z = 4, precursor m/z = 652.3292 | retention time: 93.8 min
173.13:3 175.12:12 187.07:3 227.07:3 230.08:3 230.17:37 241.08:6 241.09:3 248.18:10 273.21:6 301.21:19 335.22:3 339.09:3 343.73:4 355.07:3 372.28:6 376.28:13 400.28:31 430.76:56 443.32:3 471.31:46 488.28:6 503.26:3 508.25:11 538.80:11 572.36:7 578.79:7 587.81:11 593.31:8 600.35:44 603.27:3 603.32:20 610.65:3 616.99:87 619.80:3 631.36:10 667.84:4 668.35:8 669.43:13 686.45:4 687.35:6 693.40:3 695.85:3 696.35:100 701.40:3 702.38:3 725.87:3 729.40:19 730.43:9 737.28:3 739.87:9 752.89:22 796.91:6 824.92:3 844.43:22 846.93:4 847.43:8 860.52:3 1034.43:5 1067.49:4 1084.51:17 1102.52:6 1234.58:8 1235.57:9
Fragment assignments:
- y1 +K(+229.16), 376.28
- y4 +PGR, 686.45
- y4 2+, 343.73
- y6 +SS, 860.52
- y6 2+, 430.76
- y7 2+ +D, 488.28
- y8 2+ +T, 538.80
- y9 2+ +E, 603.32
- y10 2+ +E, 667.84
- y11 2+ +G, 696.35
- y12 2+ +I, 752.89
- y14 2+ +GS, 824.92
- b1 +(+229.16)-A, 301.21
- b2 +V, 400.28
- b3 +A, 471.31
- b4 +E, 600.35
- b5 +E, 729.40
- b6 +D, 844.43
- b9 +NGS, 1102.52
- y4-NH3, 669.43
- y4-NH3 2+, 335.22
- y11-H2O 2+, 687.35
- b9-H2O, 1084.51
- a1, 273.21
- a2, 372.28
- a3, 443.32
- a4, 572.36
- a5, 701.40
- internal GE, 187.07
- internal DN, 230.08
- tag ion, 230.17
Candidates:
1. (+229.16)-AVAEEDNGSIGEETDSSPGRK(+229.16) | very strong
Modifications: a TMT 6/10/11-plex tag on the N-terminus and a TMT 6/10/11-plex tag on K21; Formula: C101[13C]8H178N28[15N]2O43; Error: +0.1 ppm; Backbone bonds with an ion: 16 of 20; Organism: Homo sapiens; Precursor neutral mass: 2605.288 Da; Order taken from the database: G8-S9, P18-R20

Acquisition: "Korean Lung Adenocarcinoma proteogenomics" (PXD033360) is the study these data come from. Sampled organism(s): Homo sapiens. Sample conditions: material: lung tissue; clinical group: never-smoker lung adenocarcinoma without EGFR or ALK alteration; extract: tryptic peptides, high-pH reversed-phase fraction, global proteome; fraction: 5. Protease used: trypsin. Instrument: Q Exactive, HCD.